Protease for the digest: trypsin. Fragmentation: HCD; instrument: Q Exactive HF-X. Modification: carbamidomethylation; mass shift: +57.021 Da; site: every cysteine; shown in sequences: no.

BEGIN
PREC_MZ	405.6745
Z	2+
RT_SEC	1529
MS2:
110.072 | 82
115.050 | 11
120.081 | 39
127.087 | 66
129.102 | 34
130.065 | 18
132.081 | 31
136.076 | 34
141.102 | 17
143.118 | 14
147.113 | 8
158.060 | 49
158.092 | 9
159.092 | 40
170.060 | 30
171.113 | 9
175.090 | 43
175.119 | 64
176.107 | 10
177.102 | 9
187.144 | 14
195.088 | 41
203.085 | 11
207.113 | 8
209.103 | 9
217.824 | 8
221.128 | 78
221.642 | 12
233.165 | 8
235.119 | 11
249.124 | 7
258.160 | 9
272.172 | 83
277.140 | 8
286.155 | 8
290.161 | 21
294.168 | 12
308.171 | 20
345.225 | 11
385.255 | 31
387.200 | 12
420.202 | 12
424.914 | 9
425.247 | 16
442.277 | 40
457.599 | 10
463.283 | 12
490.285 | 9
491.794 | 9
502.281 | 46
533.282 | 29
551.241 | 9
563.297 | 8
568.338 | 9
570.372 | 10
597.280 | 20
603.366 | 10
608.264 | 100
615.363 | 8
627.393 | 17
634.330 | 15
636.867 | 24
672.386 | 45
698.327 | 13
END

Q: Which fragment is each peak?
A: y1 175.119, y3 420.202, y4 551.241, y5 608.264, b2 203.085, y1-NH3 158.092, a2 175.090

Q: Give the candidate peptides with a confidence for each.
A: AMGMMNR - 95%